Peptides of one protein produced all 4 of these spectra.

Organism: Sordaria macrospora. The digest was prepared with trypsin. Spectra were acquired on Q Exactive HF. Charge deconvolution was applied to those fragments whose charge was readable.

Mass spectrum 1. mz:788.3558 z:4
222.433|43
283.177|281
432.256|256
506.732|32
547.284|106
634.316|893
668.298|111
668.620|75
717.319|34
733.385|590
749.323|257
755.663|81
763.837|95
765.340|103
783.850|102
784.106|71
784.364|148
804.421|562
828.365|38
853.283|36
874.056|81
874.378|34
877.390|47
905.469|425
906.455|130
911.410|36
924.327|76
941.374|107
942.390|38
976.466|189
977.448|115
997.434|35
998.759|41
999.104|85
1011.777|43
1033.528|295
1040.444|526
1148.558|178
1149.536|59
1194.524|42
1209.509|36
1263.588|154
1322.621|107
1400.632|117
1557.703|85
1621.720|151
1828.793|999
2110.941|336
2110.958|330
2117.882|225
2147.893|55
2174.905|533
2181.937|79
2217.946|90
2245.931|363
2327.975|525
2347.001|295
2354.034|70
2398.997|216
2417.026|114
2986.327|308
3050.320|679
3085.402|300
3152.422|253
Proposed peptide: VGGGM[+15.9949]LHDQEPGKPSDEHDDGATAVSDSAVR (confidence 0.99)
Explained peaks:
m/z 432.256: y4
m/z 547.284: y5
m/z 634.316: y6
m/z 733.385: y7
m/z 804.421: y8
m/z 905.469: y9
m/z 1033.528: y11
m/z 1148.558: y12
m/z 1263.588: y13
m/z 1400.632: y14
m/z 765.340: y15^2
m/z 1828.793: y18
m/z 2110.958: y21
m/z 828.365: y24^3
m/z 874.056: y25^3
m/z 998.759: y29^3
m/z 911.410: b9
m/z 1040.444: b10
m/z 1194.524: b12
m/z 1322.621: b13
m/z 1621.720: b16
m/z 668.298: b19^3
m/z 2117.882: b20
m/z 2174.905: b21
m/z 2245.931: b22
m/z 749.323: b22^3
m/z 2347.001: b23
m/z 1209.509: b24^2
m/z 2181.937: b22-CH4SO
m/z 2354.034: b24-CH4SO
m/z 2217.946: a22
m/z 783.850: parent-H2O^4
m/z 784.106: parent-NH3^4
m/z 283.177: internal PGK
m/z 784.364: parent-NH3^4 isotope

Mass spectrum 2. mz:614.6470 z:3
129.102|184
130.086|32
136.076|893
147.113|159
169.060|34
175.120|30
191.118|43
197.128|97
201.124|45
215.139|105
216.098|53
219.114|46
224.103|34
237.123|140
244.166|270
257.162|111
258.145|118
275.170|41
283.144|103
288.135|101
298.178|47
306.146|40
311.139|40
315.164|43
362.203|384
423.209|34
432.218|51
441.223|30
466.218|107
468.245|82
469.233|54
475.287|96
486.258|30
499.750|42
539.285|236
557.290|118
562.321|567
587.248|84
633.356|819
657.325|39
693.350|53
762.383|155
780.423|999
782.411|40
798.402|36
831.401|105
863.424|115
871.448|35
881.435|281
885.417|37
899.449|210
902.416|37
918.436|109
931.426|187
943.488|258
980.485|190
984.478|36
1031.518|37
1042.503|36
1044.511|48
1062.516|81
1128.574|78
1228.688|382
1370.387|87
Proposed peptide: ELKDAPGSTYFASLSQK (confidence 0.99)
Explained peaks:
m/z 147.113: y1
m/z 275.170: y2
m/z 362.203: y3
m/z 475.287: y4
m/z 562.321: y5
m/z 633.356: y6
m/z 780.423: y7
m/z 943.488: y8
m/z 486.258: b4
m/z 557.290: b5
m/z 798.402: b8
m/z 899.449: b9
m/z 1062.516: b10
m/z 129.102: y1-H2O
m/z 130.086: y1-NH3
m/z 257.162: y2-H2O
m/z 258.145: y2-NH3
m/z 468.245: b4-H2O
m/z 469.233: b4-NH3
m/z 539.285: b5-H2O
m/z 693.350: b7-H2O
m/z 881.435: b9-H2O
m/z 441.223: b9-H2O^2
m/z 1044.511: b10-H2O
m/z 215.139: a2
m/z 871.448: a9
m/z 191.118: internal FA-CO
m/z 201.124: internal SL
m/z 216.098: internal SQ
m/z 219.114: internal FA
m/z 283.144: internal YF-CO
m/z 288.135: internal FAS-H2O
m/z 306.146: internal FAS
m/z 311.139: internal YF
m/z 315.164: internal KDA
m/z 136.076: immonium Y

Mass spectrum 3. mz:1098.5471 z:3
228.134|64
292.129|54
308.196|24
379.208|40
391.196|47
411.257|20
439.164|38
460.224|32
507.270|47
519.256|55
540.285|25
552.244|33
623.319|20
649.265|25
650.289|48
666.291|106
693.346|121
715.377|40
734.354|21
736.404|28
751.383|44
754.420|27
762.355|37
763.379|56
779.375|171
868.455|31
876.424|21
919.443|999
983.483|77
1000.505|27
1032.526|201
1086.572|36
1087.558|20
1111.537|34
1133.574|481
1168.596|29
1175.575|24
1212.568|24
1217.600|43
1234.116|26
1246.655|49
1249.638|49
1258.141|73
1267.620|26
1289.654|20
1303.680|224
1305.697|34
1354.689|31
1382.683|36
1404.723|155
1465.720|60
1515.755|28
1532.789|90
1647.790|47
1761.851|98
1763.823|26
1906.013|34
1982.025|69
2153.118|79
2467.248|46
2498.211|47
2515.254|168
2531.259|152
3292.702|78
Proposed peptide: NIYQM[+15.9949]LPPLMTTINDQTGITLPEWQFGR (confidence 0.99)
Explained peaks:
m/z 379.208: y3
m/z 507.270: y4
m/z 693.346: y5
m/z 919.443: y7
m/z 460.224: y7^2
m/z 1032.526: y8
m/z 1133.574: y9
m/z 1246.655: y10
m/z 1303.680: y11
m/z 1404.723: y12
m/z 2515.254: y22
m/z 1258.141: y22^2
m/z 228.134: b2
m/z 391.196: b3
m/z 519.256: b4
m/z 666.291: b5
m/z 779.375: b6
m/z 876.424: b7
m/z 1086.572: b9
m/z 1217.600: b10
m/z 1532.789: b13
m/z 1761.851: b15
m/z 2498.211: y22-NH3
m/z 1249.638: y22-NH3^2
m/z 649.265: b5-NH3
m/z 715.377: b6-CH4SO
m/z 762.355: b6-NH3
m/z 1515.755: b13-NH3
m/z 751.383: a6
m/z 292.129: internal YQ
m/z 308.196: internal LPP
m/z 439.164: internal YQM[+15.9949]
m/z 540.285: internal PPLMT
m/z 552.244: internal IYQM[+15.9949]

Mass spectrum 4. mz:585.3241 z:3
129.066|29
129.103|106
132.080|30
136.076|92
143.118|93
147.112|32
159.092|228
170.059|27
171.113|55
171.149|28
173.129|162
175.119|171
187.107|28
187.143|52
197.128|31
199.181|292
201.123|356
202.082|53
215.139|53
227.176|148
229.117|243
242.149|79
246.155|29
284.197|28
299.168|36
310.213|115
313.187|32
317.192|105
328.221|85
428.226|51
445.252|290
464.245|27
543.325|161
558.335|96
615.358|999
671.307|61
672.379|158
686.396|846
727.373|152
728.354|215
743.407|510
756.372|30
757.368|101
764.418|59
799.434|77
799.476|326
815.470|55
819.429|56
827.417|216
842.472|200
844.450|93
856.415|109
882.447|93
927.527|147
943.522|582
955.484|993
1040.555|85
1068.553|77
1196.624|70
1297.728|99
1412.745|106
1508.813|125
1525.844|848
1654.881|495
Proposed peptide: VELDRDVQIAGIQAAR (confidence 0.99)
Explained peaks:
m/z 175.119: y1
m/z 246.155: y2
m/z 317.192: y3
m/z 445.252: y4
m/z 558.335: y5
m/z 615.358: y6
m/z 686.396: y7
m/z 799.476: y8
m/z 927.527: y9
m/z 1297.728: y12
m/z 1412.745: y13
m/z 1525.844: y14
m/z 1654.881: y15
m/z 229.117: b2
m/z 728.354: b6
m/z 827.417: b7
m/z 955.484: b8
m/z 1068.553: b9
m/z 1196.624: b11
m/z 1508.813: b14
m/z 428.226: y4-NH3
m/z 819.429: y15-NH3^2
m/z 201.123: a2
m/z 799.434: a7
m/z 129.066: internal AG
m/z 143.118: internal GI-CO
m/z 171.113: internal GI
m/z 242.149: internal QI
m/z 313.187: internal QIA

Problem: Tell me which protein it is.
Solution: Band 7 domain-containing protein (SMACR_07504, A0A8S8ZGI3).

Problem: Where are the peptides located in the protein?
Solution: VGGGMLHDQEPGKPSDEHDDGATAVSDSAVR (83-113), ELKDAPGSTYFASLSQK (200-216), VELDRDVQIAGIQAAR (292-307), NIYQMLPPLMTTINDQTGITLPEWQFGR (520-547).

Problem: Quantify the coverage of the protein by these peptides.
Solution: Out of 567 residues, 92; that is 16%.